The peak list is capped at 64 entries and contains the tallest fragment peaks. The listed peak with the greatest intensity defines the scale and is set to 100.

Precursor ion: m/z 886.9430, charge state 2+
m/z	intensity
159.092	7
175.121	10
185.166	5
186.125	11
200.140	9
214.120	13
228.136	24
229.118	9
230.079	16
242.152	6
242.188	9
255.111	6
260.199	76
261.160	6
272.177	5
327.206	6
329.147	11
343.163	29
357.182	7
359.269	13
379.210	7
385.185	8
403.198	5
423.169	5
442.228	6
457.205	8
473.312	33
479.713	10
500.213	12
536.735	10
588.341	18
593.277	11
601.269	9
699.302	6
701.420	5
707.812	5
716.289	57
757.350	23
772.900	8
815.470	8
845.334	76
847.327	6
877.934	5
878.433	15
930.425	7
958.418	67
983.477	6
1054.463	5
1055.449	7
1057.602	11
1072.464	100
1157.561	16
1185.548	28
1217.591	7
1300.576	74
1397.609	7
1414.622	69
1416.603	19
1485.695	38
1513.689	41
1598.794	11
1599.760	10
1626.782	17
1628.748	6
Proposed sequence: (ac)-ADRDTDELNIDNVIK
Chance of being right: 0.99
Formula: C73H121N21O30
Calculated monoisotopic mass: 1771.8588 Da
Mass error: +7.1 ppm
Matched intensity: 86%
Bonds covered: 13 of 14
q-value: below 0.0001
Protein match: Serine/threonine-protein phosphatase (733020, Q1HPL5)
Residues: 2-16
Protein's organism: Bombyx mori
Measured neutral mass: 1771.871 Da
Interpreted peaks: int NV-CO = 186.13 | int LN-CO = 200.14 | int NV = 214.12 | int LN = 228.14 | int ID = 229.12 | int DN = 230.08 | y_2-H2O = 242.19 | y_2 = 260.20 | int NVI = 327.21 | int DNV = 329.15 | int NID = 343.16 | int ELN = 357.18 | y_3 = 359.27 | b_3 = 385.19 | b_7++ = 423.17 | int NIDN = 457.21 | y_4 = 473.31 | b_8++ = 479.71 | b_4 = 500.21 | b_9++ = 536.74 | y_5 = 588.34 | b_10++ = 593.28 | b_5 = 601.27 | b_12-NH3++ = 699.30 | y_6 = 701.42 | b_12++ = 707.81 | b_6 = 716.29 | b_13++ = 757.35 | y_13++ = 772.90 | y_7 = 815.47 | b_7 = 845.33 | p-H2O++ = 877.93 | p-NH3++ = 878.43 | a_8 = 930.43 | b_8 = 958.42 | b_9-H2O = 1054.46 | y_9 = 1057.60 | b_9 = 1072.46 | b_10 = 1185.55 | b_11 = 1300.58 | b_12 = 1414.62 | a_13 = 1485.70 | b_13 = 1513.69 | b_14 = 1626.78

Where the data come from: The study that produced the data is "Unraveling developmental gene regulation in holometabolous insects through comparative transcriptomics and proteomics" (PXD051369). The sample comes from Bombyx mori. The digest was prepared with trypsin. How were the spectra acquired? On Orbitrap Exploris 480, using HCD.